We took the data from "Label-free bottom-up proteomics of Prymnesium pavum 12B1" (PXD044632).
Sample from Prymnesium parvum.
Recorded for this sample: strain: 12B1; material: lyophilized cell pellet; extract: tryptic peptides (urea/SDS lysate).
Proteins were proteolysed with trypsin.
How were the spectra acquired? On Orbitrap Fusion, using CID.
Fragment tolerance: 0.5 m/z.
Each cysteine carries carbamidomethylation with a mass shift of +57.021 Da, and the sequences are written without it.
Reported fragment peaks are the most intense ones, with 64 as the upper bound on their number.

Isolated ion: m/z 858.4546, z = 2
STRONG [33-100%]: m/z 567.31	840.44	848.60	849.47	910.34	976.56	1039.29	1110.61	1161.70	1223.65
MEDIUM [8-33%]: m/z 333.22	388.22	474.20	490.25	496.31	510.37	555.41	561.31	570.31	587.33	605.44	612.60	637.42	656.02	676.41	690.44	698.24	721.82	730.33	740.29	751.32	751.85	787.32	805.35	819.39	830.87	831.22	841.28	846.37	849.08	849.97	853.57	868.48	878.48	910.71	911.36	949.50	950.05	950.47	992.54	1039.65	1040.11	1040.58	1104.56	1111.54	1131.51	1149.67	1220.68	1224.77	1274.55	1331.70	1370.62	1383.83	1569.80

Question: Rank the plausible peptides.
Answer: LAEAGIGQQPAIAYWK
Probability correct: 99%

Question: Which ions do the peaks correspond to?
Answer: 333.22 -> y2, 496.31 -> y3, 567.31 -> y4, 751.32 -> y6, 848.60 -> y7, 976.56 -> y8, 1104.56 -> y9, 1161.70 -> y10, 1331.70 -> y12, 555.41 -> b6, 740.29 -> b8, 868.48 -> b9, 1149.67 -> b12, 1220.68 -> b13, 1383.83 -> b14, 1569.80 -> b15

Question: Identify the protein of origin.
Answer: NAD(P)-binding domain-containing protein (AB1Y20_016548, A0AB34IA52), residues 233 to 248.

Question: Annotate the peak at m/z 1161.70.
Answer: The ion at m/z 1161.70 is y10, corresponding to the last 10 residues (GQQPAIAYWK), charge 1+.

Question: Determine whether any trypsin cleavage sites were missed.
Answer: No, none.

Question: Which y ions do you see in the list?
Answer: y2, y3, y4, y6, y7, y8, y9, y10 and y12.